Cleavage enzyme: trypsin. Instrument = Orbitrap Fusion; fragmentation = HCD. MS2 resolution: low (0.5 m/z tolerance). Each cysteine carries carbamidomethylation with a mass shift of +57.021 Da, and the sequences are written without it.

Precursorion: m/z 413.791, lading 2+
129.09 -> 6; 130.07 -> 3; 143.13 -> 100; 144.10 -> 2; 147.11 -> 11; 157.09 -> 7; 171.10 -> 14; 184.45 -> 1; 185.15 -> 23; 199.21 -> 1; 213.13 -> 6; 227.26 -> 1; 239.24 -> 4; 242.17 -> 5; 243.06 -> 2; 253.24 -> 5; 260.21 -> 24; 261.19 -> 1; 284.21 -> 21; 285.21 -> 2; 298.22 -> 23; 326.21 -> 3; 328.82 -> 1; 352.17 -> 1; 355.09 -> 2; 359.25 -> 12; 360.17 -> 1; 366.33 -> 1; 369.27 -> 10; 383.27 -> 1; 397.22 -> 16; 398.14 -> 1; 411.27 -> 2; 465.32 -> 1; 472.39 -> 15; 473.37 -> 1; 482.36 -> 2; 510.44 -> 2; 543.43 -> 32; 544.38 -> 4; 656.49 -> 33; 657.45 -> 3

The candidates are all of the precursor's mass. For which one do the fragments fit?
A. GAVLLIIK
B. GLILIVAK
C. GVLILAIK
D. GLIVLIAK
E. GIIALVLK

Select E (GIIALVLK). Matches among the b and y ions: 3 for A, 8 for B, 4 for C, 7 for D and 10 for E.

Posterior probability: 0.99
Peak identities: 143.13 (a2), 656.49 (y6), 543.43 (y5), 260.21 (y2), 284.21 (b3), 472.39 (y4), 171.10 (b2), 359.25 (y3), 147.11 (y1), 129.09 (y1-H2O), 242.17 (y2-H2O), 544.38 (y5 isotope), 657.45 (y6 isotope), 360.17 (y3 isotope), 473.37 (y4 isotope)